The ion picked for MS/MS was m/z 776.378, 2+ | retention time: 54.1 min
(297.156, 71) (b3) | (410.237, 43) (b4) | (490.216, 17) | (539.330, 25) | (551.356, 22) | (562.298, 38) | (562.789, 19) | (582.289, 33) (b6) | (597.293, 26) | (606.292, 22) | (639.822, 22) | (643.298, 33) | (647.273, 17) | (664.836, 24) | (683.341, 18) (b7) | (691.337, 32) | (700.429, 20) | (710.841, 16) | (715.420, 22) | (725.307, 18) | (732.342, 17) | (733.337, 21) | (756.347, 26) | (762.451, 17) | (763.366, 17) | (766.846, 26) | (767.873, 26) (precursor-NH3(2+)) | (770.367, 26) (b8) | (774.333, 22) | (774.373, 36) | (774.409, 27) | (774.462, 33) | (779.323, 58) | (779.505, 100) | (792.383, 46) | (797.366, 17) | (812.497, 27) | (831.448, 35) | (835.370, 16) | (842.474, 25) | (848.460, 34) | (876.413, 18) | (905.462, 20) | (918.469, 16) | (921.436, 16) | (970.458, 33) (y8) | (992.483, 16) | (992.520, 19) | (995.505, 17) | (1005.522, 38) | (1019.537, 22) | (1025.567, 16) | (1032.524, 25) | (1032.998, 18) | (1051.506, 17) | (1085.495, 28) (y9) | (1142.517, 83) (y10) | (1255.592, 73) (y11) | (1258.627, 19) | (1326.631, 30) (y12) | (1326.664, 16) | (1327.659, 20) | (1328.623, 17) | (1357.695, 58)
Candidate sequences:
  [+26.0157]-AQALGDTSSLEFMR: 0.90
Modifications: an acetaldehyde adduct on the N-terminus; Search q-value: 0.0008; Stretches of unproven order: A1-Q2, S9-R14

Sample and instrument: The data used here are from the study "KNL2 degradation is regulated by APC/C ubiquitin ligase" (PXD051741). The analysed material came from Arabidopsis thaliana. Experimental condition: extract: IgG bead affinity purification, in-gel tryptic digest. Cleaved with trypsin. Tandem mass spectra were obtained on maXis.